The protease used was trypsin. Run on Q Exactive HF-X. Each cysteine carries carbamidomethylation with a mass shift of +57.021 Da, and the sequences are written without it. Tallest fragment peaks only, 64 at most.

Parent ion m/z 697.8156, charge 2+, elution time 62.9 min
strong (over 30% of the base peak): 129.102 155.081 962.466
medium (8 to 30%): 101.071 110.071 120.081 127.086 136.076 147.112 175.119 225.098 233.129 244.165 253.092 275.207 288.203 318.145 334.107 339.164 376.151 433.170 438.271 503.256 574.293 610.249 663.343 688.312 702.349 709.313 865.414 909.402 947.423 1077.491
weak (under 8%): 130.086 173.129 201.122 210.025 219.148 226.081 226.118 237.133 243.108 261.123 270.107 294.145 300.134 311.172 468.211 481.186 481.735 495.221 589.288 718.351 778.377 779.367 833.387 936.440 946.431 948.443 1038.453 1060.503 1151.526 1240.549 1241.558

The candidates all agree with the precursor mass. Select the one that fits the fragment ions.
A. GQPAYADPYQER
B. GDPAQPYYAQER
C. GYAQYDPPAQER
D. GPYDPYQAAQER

The answer is D.

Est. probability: 99%
Identified fragments:
101.071 immonium Q
127.086 a2
136.076 immonium Y
155.081 b2
175.119 y1
233.129 internal-PY-CO
261.123 internal-PY
300.134 b3-H2O
318.145 b3
376.151 internal-PYD
433.170 b4
481.735 y8 2+
503.256 y4
574.293 y5
702.349 y6
865.414 y7
962.466 y8
1077.491 y9
1240.549 y10
1241.558 y10 iso1